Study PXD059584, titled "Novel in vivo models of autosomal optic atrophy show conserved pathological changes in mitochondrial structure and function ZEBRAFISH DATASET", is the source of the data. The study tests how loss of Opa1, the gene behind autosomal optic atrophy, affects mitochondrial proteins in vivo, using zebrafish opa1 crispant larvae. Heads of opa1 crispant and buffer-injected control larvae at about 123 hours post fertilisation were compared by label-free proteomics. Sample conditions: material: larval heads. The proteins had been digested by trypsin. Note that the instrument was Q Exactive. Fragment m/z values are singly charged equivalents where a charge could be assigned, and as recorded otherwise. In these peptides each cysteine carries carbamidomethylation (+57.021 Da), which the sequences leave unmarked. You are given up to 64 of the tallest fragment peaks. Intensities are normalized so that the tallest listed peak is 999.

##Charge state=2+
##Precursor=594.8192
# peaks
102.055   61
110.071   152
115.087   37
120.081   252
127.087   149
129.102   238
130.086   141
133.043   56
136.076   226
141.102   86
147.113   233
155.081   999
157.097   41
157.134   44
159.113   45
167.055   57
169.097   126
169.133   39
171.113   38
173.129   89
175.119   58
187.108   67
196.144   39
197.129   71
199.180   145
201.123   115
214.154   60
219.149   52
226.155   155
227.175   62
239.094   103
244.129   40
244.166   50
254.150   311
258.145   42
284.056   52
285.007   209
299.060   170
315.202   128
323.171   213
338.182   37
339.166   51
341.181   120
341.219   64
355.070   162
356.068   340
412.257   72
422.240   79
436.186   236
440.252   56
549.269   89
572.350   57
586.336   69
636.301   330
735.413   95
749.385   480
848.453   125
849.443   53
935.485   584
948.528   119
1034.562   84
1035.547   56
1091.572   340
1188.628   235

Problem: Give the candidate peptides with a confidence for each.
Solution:
- PGVSVLSLCEK: firm, 99%

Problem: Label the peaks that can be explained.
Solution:
ion	m/z
immonium E	102.055
a2	127.087
y1-18	129.102
y1-17	130.086
immonium C(cam)	133.043
y1	147.113
b2	155.081
internal GV	157.097
internal VS-28	159.113
internal VS-18	169.097
internal LS-28	173.129
internal VS	187.108
internal LS	201.123
a3	226.155
internal GVS	244.129
b3	254.150
y2-18	258.145
b4-18	323.171
b4	341.181
a5	412.257
b5-18	422.240
y3	436.186
b5	440.252
y4	549.269
y5	636.301
y6	749.385
y7	848.453
y8	935.485
y9	1034.562
y10	1091.572
precursor	1188.628

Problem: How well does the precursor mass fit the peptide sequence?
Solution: The computed m/z is 594.8183; the error is therefore +1.5 ppm.